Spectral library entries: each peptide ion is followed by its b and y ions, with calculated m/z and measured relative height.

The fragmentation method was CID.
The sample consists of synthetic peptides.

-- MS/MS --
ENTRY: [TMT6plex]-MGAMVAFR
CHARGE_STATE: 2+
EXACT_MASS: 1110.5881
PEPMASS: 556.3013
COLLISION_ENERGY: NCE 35
# mz,Abundance,Annotation
790.415,100,b6
719.378,64,b5
751.392,63,y7
620.310,50,b4
937.484,38,b7
361.211,19,b1
175.119,17,y1
489.269,17,b3
376.200,14,y7^2+
623.333,10,y5
694.370,8,y6
418.232,7,b2
492.293,7,y4
322.187,5,y2
393.224,5,y3

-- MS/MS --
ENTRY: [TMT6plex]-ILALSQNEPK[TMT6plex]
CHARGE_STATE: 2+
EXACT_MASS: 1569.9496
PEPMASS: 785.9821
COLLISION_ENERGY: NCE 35
# mz,Abundance,Annotation
473.328,100,y2
1098.636,73,b8
931.505,46,y6
527.375,45,b3
640.460,41,b4
456.338,28,b2
1228.710,28,y9
1044.589,25,y7
1115.626,24,y8
343.254,22,b1
716.414,18,y4
727.492,18,b5
969.593,14,b7
855.550,12,b6
844.473,11,y5
376.276,7,y1
602.371,7,y3
1195.688,2,b9

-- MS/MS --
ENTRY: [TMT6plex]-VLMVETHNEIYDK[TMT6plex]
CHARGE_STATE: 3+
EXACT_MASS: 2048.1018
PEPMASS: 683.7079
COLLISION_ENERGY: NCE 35
# mz,Abundance,Annotation
641.837,100,b9^2+
654.366,80,y3
577.315,42,b8^2+
698.379,31,b10^2+
801.474,31,b5
767.450,30,y4
376.276,29,y1
624.825,24,y8^2+
672.432,22,b4
837.424,22,b12^2+
902.522,22,b6
491.303,20,y2
896.493,19,y5
1010.536,18,y6
520.294,16,b7^2+
574.301,12,y7^2+
779.910,12,b11^2+
860.943,6,y12^2+
573.363,4,b3
1039.581,4,b7
442.323,3,b2
329.239,2,b1
738.880,1,y10^2+

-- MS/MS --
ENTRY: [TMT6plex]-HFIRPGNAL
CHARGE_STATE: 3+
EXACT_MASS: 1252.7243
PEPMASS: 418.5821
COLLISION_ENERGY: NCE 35
# mz,Abundance,Annotation
561.822,100,b8^2+
526.304,51,b7^2+
392.245,46,b4^2+
367.229,20,b1
132.102,13,y1
471.256,13,y5
627.357,9,y6
203.139,6,y2
514.298,6,b2
257.652,4,b2^2+
444.259,3,y8^2+
469.282,3,b6^2+
740.441,3,y7
184.118,2,b1^2+
374.203,1,y4

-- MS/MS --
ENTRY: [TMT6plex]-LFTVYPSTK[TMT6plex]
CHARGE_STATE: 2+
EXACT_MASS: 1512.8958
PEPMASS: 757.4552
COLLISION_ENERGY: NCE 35
# mz,Abundance,Annotation
661.408,100,y4
824.472,70,y5
853.502,68,b5
690.439,54,b4
376.276,41,y1
1171.656,38,y8
343.254,32,b1
591.370,28,b3
490.323,25,b2
1024.588,23,y7
1138.635,23,b8
923.540,20,y6
564.355,8,y3
462.274,6,y6^2+
477.323,6,y2
586.332,5,y8^2+
1037.587,4,b7
331.208,2,y4^2+
950.555,2,b6
512.797,1,y7^2+

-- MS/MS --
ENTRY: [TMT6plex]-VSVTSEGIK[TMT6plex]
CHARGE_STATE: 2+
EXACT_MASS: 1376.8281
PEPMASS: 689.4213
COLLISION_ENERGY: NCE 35
# mz,Abundance,Annotation
1049.604,100,y8
546.381,89,y3
863.504,79,y6
376.276,62,y1
832.461,53,b6
762.456,44,y5
329.239,43,b1
416.271,43,b2
515.339,39,b3
1002.567,35,b8
616.387,32,b4
889.483,28,b7
962.572,25,y7
703.419,12,b5
489.360,10,y2